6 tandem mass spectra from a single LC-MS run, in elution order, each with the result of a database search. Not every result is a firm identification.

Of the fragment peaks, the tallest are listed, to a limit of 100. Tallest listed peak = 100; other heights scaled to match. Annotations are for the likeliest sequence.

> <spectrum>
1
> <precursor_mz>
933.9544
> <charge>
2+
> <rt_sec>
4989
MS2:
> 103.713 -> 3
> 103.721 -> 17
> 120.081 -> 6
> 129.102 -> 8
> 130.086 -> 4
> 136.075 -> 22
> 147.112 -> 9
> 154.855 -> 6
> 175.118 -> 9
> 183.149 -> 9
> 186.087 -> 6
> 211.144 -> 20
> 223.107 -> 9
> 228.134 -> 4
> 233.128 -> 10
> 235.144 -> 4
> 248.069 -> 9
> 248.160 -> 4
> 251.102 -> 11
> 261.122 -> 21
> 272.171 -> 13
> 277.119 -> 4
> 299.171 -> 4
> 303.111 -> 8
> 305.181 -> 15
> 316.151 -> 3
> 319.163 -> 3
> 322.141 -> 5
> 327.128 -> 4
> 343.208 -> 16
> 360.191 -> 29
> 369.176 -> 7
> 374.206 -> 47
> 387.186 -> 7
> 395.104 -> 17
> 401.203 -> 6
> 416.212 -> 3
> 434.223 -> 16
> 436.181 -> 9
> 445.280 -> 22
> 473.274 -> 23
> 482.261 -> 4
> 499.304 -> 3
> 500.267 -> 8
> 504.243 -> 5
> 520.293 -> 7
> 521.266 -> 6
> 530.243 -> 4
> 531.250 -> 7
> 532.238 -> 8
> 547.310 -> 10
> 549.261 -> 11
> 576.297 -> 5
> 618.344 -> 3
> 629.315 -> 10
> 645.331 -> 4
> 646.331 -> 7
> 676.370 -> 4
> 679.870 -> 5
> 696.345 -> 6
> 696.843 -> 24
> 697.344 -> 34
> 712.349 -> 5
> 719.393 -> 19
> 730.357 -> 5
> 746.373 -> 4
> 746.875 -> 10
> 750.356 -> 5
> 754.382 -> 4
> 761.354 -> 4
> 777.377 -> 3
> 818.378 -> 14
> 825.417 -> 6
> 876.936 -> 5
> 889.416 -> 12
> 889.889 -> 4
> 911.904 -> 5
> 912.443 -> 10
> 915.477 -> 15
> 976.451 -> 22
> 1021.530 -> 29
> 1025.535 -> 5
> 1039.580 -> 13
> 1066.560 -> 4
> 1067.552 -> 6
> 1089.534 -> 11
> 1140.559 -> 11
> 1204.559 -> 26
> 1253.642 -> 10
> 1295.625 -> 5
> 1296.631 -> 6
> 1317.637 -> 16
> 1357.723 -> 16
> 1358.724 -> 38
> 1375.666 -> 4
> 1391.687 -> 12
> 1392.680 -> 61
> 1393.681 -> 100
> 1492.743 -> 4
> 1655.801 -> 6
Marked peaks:
1204.559	y12
976.451	y10
136.075	imm Y
1317.637	y13
343.208	y3
818.378	y8
272.171	y2
889.416	y9
251.102	b2
1089.534	y11
549.261	b5
1140.559	y12-CH4SO
1253.642	y13-CH4SO
629.315	y6-NH3
175.118	y1
436.181	b4
223.107	a2
532.238	b5-NH3
387.186	DLSA internal
646.331	y6
531.250	b5-H2O
825.417	y9-CH4SO
1025.535	y11-CH4SO
322.141	b3
645.331	b6-NH3
754.382	y8-CH4SO
228.134	GVA internal
761.354	y7
299.171	ANL internal
316.151	DLS internal
499.304	y5
777.377	b7
Top candidate: SYANLLDLSAGDM(+15.99)GVAPR at M+1 0.99

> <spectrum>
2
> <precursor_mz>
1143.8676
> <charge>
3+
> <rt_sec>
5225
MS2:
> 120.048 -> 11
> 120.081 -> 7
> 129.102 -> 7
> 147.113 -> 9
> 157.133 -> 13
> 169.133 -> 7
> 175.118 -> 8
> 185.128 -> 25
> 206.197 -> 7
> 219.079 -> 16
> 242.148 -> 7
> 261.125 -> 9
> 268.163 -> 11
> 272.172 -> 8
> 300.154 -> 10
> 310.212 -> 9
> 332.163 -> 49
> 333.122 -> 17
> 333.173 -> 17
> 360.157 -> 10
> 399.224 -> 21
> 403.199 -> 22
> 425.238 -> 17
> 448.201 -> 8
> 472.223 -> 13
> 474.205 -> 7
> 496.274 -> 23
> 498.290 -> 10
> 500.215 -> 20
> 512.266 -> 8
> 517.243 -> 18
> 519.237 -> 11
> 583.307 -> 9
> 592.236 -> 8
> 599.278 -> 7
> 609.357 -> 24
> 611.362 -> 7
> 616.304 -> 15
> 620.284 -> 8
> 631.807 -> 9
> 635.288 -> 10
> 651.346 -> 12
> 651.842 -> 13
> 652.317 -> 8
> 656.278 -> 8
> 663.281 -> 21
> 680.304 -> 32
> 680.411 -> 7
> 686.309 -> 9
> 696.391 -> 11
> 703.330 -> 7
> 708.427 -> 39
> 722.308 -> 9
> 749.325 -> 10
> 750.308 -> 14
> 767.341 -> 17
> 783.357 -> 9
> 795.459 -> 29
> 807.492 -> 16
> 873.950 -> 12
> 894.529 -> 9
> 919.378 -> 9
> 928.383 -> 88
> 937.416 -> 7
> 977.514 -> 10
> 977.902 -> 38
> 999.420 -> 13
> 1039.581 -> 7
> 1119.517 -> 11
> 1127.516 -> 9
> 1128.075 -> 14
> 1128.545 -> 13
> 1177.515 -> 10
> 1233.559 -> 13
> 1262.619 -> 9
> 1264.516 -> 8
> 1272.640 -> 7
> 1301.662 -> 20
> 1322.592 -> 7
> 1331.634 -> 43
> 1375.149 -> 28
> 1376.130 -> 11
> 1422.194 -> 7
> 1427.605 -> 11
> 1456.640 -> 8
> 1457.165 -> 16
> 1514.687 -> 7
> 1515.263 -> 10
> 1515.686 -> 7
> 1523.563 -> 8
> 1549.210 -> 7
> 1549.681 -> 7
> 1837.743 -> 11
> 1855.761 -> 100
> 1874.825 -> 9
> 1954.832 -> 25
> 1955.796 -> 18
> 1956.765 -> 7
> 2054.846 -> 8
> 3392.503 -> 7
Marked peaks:
1855.761	y16
928.383	y16^2
332.163	b3
1331.634	y24^2
977.902	y17^2
680.304	b6
1375.149	y25^2
1954.832	y17
185.128	b2
609.357	PVIDAL internal
496.274	PVIDA internal
403.199	b4
399.224	VIDA internal
663.281	b6-NH3
500.215	y9^2
517.243	b5
767.341	b7
333.122	M(+15.99)AN internal
333.173	y3
425.238	PVID internal
219.079	M(+15.99)A internal
616.304	b6-CH4SO
750.308	b7-NH3
157.133	a2
999.420	y9
1233.559	y22^2
1427.605	y12
1837.743	y16-H2O
519.237	y5
1119.517	y20^2
268.163	b3-CH4SO
749.325	b7-H2O
300.154	IDA internal
1262.619	b12
147.113	y1
310.212	PVI internal
783.357	y7
919.378	y16-H2O^2
261.125	LM(+15.99) internal
448.201	y4
620.284	y6
1549.210	y28^2
129.102	y1-H2O
Top candidate: ALM(+15.99)ANYSPVIDALVVPSEDYHQSEYTADADK at M+1 0.99

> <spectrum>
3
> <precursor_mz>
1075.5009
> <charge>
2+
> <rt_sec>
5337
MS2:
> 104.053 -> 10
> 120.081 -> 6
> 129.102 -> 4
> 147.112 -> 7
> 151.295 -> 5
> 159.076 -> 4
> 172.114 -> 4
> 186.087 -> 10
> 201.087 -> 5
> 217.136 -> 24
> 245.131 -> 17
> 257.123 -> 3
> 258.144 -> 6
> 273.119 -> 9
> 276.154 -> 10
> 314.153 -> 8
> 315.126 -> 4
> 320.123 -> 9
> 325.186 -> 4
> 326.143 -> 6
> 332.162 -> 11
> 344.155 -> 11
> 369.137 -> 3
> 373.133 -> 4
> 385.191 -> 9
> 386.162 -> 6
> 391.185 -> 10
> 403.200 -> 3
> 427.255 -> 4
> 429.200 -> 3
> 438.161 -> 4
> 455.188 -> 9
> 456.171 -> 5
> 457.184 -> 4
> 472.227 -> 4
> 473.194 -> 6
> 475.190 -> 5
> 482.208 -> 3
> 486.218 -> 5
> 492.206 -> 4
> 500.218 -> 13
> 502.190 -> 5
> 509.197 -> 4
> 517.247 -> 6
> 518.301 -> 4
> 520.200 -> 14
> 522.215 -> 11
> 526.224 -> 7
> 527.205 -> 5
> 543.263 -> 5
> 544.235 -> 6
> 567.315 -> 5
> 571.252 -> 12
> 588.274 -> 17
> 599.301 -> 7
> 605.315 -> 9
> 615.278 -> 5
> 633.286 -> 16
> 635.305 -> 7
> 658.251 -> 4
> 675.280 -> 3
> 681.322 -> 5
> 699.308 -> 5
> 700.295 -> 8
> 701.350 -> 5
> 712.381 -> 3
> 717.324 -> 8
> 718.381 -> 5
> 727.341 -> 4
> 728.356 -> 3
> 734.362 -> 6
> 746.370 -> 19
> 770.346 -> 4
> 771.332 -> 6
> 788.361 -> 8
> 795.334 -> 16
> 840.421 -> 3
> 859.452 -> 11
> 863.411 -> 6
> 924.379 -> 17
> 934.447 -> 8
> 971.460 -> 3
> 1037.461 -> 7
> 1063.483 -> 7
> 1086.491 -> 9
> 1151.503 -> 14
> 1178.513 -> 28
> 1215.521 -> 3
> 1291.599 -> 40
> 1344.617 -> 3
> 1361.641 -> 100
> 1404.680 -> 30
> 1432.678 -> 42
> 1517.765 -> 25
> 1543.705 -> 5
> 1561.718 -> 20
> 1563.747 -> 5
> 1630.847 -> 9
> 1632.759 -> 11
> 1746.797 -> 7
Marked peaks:
1361.641	y11
1432.678	y12
217.136	a2
1561.718	y13
924.379	y7
588.274	b6
245.131	b2
795.334	y6
1151.503	y9
500.218	b5-NH3
571.252	b6-NH3
1632.759	y14
332.162	b3
522.215	y4
344.155	SANA internal
186.087	AN internal
104.053	imm M
391.185	y3
276.154	y2
273.119	SAN internal
385.191	b4-H2O
717.324	b7
700.295	b7-NH3
788.361	b8
314.153	b3-H2O
635.305	y5
147.112	y1
1746.797	y15
1037.461	y8
517.247	b5
771.332	b8-NH3
258.144	y2-H2O
1543.705	y13-H2O
699.308	b7-H2O
567.315	PLNIE internal
201.087	AE internal
681.322	y11^2
159.076	SA internal
315.126	NAE internal
325.186	PLN internal
129.102	y1-H2O
770.346	b8-H2O
727.341	PLNIEC(+57.02) internal
1344.617	y11-NH3
257.123	ANA internal
403.200	b4
Top candidate: MLSANAEAPLNIEC(+57.02)LMDEK at M+1 0.99

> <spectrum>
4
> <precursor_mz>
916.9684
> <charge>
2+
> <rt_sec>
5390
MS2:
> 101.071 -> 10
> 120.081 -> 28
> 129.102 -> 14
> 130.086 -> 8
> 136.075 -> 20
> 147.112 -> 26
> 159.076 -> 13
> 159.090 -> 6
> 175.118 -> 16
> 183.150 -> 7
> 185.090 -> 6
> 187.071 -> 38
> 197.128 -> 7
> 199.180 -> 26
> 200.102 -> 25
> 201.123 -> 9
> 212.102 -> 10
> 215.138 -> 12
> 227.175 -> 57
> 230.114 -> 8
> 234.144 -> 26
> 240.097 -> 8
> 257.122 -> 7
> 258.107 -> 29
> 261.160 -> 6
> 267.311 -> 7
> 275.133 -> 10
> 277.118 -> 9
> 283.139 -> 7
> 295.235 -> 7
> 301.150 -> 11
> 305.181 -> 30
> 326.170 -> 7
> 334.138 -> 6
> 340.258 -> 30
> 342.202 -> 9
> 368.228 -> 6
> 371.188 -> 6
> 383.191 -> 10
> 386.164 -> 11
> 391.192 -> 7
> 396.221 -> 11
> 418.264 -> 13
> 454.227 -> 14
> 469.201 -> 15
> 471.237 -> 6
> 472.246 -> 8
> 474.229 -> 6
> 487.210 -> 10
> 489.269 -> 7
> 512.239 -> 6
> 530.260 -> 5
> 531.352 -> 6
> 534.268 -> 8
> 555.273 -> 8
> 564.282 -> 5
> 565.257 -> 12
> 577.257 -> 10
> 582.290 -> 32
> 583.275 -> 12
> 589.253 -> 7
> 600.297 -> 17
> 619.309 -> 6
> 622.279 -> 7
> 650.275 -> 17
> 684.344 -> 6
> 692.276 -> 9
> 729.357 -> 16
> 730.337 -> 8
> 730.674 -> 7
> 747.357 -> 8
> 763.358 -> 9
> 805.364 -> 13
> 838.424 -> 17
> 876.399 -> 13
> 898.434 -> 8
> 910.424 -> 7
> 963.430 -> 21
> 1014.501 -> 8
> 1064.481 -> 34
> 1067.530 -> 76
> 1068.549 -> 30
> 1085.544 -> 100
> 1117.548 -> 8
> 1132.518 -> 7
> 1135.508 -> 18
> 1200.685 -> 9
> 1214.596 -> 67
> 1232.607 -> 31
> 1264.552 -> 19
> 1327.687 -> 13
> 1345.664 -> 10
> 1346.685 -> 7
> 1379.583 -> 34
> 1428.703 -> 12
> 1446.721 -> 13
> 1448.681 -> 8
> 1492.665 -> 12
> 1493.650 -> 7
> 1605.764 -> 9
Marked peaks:
227.175	b2
1379.583	y13
1064.481	y10
340.258	b3
199.180	a2
963.430	y9
1264.552	y12
1135.508	y11
175.118	y1
805.364	y7
876.399	y8
1492.665	y14
577.257	y5
1605.764	y15
692.276	y6
342.202	LLD internal
391.192	y3
371.188	ALDA internal
Top candidate: ILLLDEATSALDADSER at M+1 0.99

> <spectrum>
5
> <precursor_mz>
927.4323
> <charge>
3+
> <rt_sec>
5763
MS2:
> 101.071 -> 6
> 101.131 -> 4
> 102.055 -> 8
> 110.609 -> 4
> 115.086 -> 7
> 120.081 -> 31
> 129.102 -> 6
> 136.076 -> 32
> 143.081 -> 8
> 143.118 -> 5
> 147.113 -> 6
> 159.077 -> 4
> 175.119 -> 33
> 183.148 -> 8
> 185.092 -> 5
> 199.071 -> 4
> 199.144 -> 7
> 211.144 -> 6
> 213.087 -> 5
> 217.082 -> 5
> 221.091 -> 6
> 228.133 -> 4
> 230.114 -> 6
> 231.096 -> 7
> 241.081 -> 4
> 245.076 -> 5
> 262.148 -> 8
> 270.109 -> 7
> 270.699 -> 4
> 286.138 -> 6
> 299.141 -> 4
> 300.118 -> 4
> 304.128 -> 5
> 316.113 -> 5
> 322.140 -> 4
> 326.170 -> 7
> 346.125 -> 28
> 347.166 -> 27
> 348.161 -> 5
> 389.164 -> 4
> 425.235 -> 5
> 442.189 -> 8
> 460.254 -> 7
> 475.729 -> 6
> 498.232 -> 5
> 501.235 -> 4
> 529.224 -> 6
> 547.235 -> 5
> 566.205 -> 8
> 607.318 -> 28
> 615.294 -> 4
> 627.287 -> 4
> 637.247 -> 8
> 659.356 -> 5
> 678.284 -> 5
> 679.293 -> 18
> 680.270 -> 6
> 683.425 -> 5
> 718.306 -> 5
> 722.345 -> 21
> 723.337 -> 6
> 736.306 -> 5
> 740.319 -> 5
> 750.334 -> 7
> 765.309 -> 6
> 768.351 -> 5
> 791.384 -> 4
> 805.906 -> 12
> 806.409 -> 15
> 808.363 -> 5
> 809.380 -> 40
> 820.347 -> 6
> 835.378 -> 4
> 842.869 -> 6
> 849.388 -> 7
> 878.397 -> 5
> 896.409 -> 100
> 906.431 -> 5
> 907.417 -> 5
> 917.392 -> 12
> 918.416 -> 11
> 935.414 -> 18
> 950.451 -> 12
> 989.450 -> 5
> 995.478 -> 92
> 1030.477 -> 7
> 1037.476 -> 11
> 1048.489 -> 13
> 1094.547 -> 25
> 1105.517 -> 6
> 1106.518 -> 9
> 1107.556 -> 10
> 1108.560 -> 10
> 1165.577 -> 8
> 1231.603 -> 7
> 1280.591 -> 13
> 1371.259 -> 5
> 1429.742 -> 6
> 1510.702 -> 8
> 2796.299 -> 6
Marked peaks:
896.409	y8
995.478	y9
809.380	y7
175.119	y1
136.076	imm Y
120.081	imm F
607.318	y5
346.125	TED internal
347.166	y3
1094.547	y10
722.345	y6
935.414	b10
679.293	b7 isotope
1280.591	y12
1048.489	b11
917.392	b10-H2O
1106.518	b12 isotope
1165.577	y11
1510.702	y14
143.081	b2
102.055	imm E
442.189	b5-H2O
460.254	y4
1030.477	b11-H2O
231.096	ET internal
115.086	a2
199.144	VV internal
529.224	b6-H2O
765.309	b8
221.091	GY internal
286.138	DAV internal
230.114	b3
1105.517	b12
304.128	GYT-H2O internal
213.087	ET-H2O internal
217.082	SE internal
245.076	ED internal
907.417	a10
878.397	y8-H2O
316.113	EDA internal
678.284	b7
547.235	b6
159.077	AS internal
389.164	ASET internal
199.071	SE-H2O internal
322.140	GYT internal
Top candidate: AASETSMSGILGYTEDAVVSSDFIGDR at M+2 0.99

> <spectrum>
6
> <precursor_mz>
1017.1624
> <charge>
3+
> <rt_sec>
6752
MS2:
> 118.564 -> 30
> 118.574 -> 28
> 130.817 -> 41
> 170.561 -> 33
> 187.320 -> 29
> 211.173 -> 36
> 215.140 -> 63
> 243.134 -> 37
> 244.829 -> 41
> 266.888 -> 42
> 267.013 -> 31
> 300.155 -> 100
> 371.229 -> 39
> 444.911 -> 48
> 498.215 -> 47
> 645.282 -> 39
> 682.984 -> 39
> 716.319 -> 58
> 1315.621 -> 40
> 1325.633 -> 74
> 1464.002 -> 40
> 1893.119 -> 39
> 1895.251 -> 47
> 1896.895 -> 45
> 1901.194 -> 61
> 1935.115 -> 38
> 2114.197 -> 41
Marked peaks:
300.155	b3
1325.633	y23^2
215.140	a2
716.319	y5
498.215	y3
645.282	y4
243.134	b2
Top candidate: ELGVPIVM(+15.99)HDYLTGGFTANTSLAFYC(+57.02)R at M+1 0.55

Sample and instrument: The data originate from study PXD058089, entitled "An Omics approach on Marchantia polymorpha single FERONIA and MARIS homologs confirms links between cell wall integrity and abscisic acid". This one is from Marchantia polymorpha. Sample details: run type: fraction series; material: thallus with rhizoids; pooled conditions: Tak-1, Tak-2, Mpfer-1, Mpmri-1; extract: strong cation exchange fractionation; fraction: SCX fraction 6. Enzyme used for proteolysis: trypsin. These are HCD spectra acquired on Q Exactive Plus.